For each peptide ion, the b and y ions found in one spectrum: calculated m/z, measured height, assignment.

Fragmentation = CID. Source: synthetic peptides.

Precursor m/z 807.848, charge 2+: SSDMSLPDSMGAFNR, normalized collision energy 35
289.16: 1 "y2"; 290.10: 2 "b3"; 421.14: 2 "b4"; 436.23: 3 "y3";
449.20: 1 "y8^2"; 497.72: 1 "y9^2"; 507.27: 1 "y4"; 508.17: 3 "b5";
554.27: 1 "y10^2"; 564.29: 6 "y5"; 621.25: 27 "b6"; 663.30: 5 "y12^2";
695.33: 3 "y6"; 718.31: 1 "b7"; 720.82: 3 "y13^2"; 764.33: 2 "y14^2";
782.36: 5 "y7"; 833.33: 2 "b8"; 897.39: 1 "y8"; 920.37: 1 "b9";
994.44: 100 "y9"; 1051.41: 3 "b10"; 1107.53: 7 "y10"; 1108.43: 5 "b11";
1179.47: 2 "b12"; 1194.56: 7 "y11"; 1325.60: 1 "y12"; 1326.53: 1 "b13";
1440.58: 2 "b14"; 1440.62: 2 "y13"

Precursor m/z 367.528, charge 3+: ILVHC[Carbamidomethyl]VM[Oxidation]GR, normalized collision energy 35
175.12: 3 "y1"; 190.09: 1 "y3^2"; 227.18: 12 "b2"; 232.14: 1 "y2";
232.15: 1 "b4^2"; 312.17: 1 "b5^2"; 319.64: 2 "y5^2"; 326.24: 1 "b3";
361.70: 18 "b6^2"; 379.18: 2 "y3"; 388.17: 4 "y6^2"; 435.22: 1 "b7^2";
437.70: 100 "y7^2"; 463.30: 2 "b4"; 478.24: 2 "y4"; 494.25: 38 "y8^2";
623.33: 1 "b5"; 638.27: 2 "y5"; 775.33: 1 "y6"; 926.46: 1 "b8"

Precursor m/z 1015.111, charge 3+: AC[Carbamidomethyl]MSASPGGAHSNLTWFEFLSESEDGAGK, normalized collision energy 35
288.63: 1 "y6^2"; 332.15: 5 "y7^2"; 332.19: 5 "y4"; 363.12: 1 "b3";
440.19: 1 "y9^2"; 447.22: 10 "y5"; 450.15: 2 "b4"; 521.18: 3 "b5";
576.26: 9 "y6"; 608.22: 8 "b6"; 663.29: 37 "y7"; 671.29: 6 "b14^2";
705.27: 3 "b7"; 708.32: 7 "y13^2"; 721.81: 4 "b15^2"; 762.29: 4 "b8";
792.34: 32 "y8"; 801.36: 9 "y14^2"; 814.85: 7 "b16^2"; 819.31: 1 "b9";
851.88: 7 "y15^2"; 879.37: 100 "y9"; 888.39: 17 "b17^2"; 890.35: 4 "b10";
908.43: 9 "y16^2"; 952.91: 15 "b18^2"; 965.45: 4 "y17^2"; 992.45: 38 "y10";
1026.44: 6 "b19^2"; 1077.49: 5 "y19^2"; 1082.98: 57 "b20^2"; 1113.01: 5 "y20^2";
1114.44: 5 "b12"; 1126.50: 16 "b21^2"; 1139.52: 42 "y11"; 1141.52: 13 "y21^2";
1170.03: 6 "y22^2"; 1191.02: 33 "b22^2"; 1218.56: 75 "y23^2"; 1228.48: 3 "b13";
1234.54: 17 "b23^2"; 1262.07: 20 "y24^2"; 1268.56: 28 "y12"; 1297.59: 22 "y25^2";
1341.11: 35 "y26^2"; 1341.57: 35 "b14"; 1385.08: 5 "b26^2"; 1406.63: 17 "y27^2";
1415.63: 20 "y13"; 1420.60: 28 "b27^2"; 1442.62: 5 "b15"; 1449.11: 10 "b28^2";
1486.64: 1 "y28^2"; 1601.71: 5 "y14"; 1628.69: 6 "b16"; 1702.76: 2 "y15";
1775.76: 1 "b17"; 1815.84: 1 "y16"; 1904.81: 1 "b18"

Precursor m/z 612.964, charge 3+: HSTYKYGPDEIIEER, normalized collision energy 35
175.12: 4 "y1"; 217.11: 1 "y3^2"; 225.10: 12 "b2"; 245.11: 1 "b4^2";
304.16: 18 "y2"; 309.16: 1 "b5^2"; 326.15: 1 "b3"; 330.19: 1 "y5^2";
390.69: 4 "b6^2"; 419.20: 1 "b7^2"; 433.20: 12 "y3"; 467.72: 1 "b8^2";
489.21: 4 "b4"; 500.75: 13 "y8^2"; 525.24: 19 "b9^2"; 529.26: 5 "y9^2";
546.29: 28 "y4"; 589.76: 6 "b10^2"; 610.79: 1 "y10^2"; 617.30: 1 "b5";
646.30: 8 "b11^2"; 659.37: 15 "y5"; 674.84: 6 "y11^2"; 702.84: 6 "b12^2";
756.37: 13 "y12^2"; 767.36: 16 "b13^2"; 780.37: 2 "b6"; 788.41: 32 "y6";
806.90: 63 "y13^2"; 831.89: 19 "b14^2"; 837.39: 4 "b7"; 850.41: 100 "y14^2";
903.44: 4 "y7"; 934.44: 1 "b8"; 1000.49: 10 "y8"; 1049.47: 1 "b9";
1057.52: 20 "y9"; 1178.51: 1 "b10"; 1220.58: 12 "y10"; 1291.60: 1 "b11";
1348.67: 1 "y11"; 1404.68: 1 "b12"

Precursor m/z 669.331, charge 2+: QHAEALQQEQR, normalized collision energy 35
266.12: 12 "b2"; 269.12: 1 "b5^2"; 303.18: 32 "y2"; 337.16: 10 "b3";
432.22: 29 "y3"; 436.73: 1 "y7^2"; 466.20: 5 "b4"; 501.25: 1 "y8^2";
537.24: 13 "b5"; 560.28: 71 "y4"; 605.30: 25 "y10^2"; 650.33: 23 "b6";
688.34: 87 "y5"; 778.38: 13 "b7"; 801.42: 66 "y6"; 872.46: 65 "y7";
906.44: 7 "b8"; 1001.50: 45 "y8"; 1035.49: 11 "b9"; 1072.54: 100 "y9";
1163.54: 5 "b10"

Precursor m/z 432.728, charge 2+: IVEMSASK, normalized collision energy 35
147.11: 1 "y1"; 213.16: 26 "b2"; 234.14: 1 "y2"; 305.18: 1 "y3";
326.65: 1 "y6^2"; 342.20: 4 "b3"; 376.19: 1 "y7^2"; 392.21: 3 "y4";
473.24: 1 "b4"; 523.25: 8 "y5"; 560.27: 1 "b5"; 631.31: 1 "b6";
652.30: 100 "y6"; 718.34: 1 "b7"; 751.37: 7 "y7"

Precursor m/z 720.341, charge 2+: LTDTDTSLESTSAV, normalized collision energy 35
276.16: 21 "y3"; 330.17: 14 "b3"; 377.20: 24 "y4"; 431.21: 21 "b4";
464.24: 63 "y5"; 546.24: 35 "b5"; 593.28: 100 "y6"; 647.29: 66 "b6";
706.36: 45 "y7"; 734.32: 20 "b7"; 793.39: 22 "y8"; 847.40: 32 "b8";
894.44: 39 "y9"; 976.45: 97 "b9"; 1009.47: 11 "y10"; 1063.48: 11 "b10";
1110.52: 11 "y11"; 1164.53: 31 "b11"; 1225.54: 5 "y12"; 1251.56: 23 "b12";
1322.60: 13 "b13"

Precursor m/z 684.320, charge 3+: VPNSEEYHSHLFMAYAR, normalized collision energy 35
197.13: 1 "b2"; 246.16: 2 "y2"; 306.15: 1 "y5^2"; 311.17: 2 "b3";
398.20: 2 "b4"; 409.22: 8 "y3"; 436.23: 1 "y7^2"; 480.26: 15 "y4";
504.76: 14 "y8^2"; 522.23: 4 "b9^2"; 527.25: 8 "b5"; 548.27: 14 "y9^2";
590.75: 18 "b10^2"; 611.30: 27 "y5"; 616.80: 12 "y10^2"; 647.30: 47 "b11^2";
656.29: 33 "b6"; 698.33: 35 "y11^2"; 758.37: 66 "y6"; 762.86: 14 "y12^2";
786.35: 10 "b13^2"; 819.35: 4 "b7"; 821.87: 6 "b14^2"; 871.45: 100 "y7";
938.92: 3 "b16^2"; 956.41: 10 "b8"; 1008.51: 7 "y8"; 1043.44: 6 "b9";
1095.54: 6 "y9"; 1180.50: 2 "b10"; 1232.60: 1 "y10"; 1395.66: 1 "y11"

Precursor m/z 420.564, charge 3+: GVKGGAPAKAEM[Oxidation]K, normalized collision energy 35
147.11: 3 "y1"; 147.58: 3 "y2^2"; 157.10: 3 "b2"; 284.17: 8 "b7^2";
294.15: 22 "y2"; 311.67: 3 "y5^2"; 342.21: 26 "b4"; 383.73: 3 "b9^2";
395.71: 18 "y7^2"; 399.24: 71 "b5"; 470.27: 15 "b6"; 483.77: 24 "b11^2";
488.25: 100 "y10^2"; 494.23: 15 "y4"; 552.30: 75 "y11^2"; 622.32: 4 "y5";
693.36: 2 "y6"; 790.41: 4 "y7"; 975.49: 2 "y10"